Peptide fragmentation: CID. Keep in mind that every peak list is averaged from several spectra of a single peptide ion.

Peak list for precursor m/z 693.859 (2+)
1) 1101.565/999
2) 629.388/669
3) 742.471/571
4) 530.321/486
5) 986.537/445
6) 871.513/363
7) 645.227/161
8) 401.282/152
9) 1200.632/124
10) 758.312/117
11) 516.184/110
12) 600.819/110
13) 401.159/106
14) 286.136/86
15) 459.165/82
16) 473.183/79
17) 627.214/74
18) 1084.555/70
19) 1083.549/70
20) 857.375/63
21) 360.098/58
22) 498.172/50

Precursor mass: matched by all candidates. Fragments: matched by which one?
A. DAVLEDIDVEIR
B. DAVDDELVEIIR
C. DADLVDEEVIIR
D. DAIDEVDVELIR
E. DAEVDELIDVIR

Select B (DAVDDELVEIIR). Matching b and y ions: 4 for A, 15 for B, 5 for C, 7 for D and 2 for E.

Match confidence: 0.99
Ion assignments: 286.136 -> b(3); 360.098 -> DDE internal; 401.159 -> b(4); 401.282 -> y(3); 459.165 -> VDDE internal; 473.183 -> DDEL internal; 498.172 -> b(5)-H2O; 516.184 -> b(5); 530.321 -> y(4); 600.819 -> y(10)^2+; 627.214 -> b(6)-H2O; 629.388 -> y(5); 645.227 -> b(6); 742.471 -> y(6); 758.312 -> b(7); 857.375 -> b(8); 871.513 -> y(7); 986.537 -> y(8); 1083.549 -> y(9)-H2O; 1084.555 -> y(9)-H2O isotope; 1101.565 -> y(9); 1200.632 -> y(10)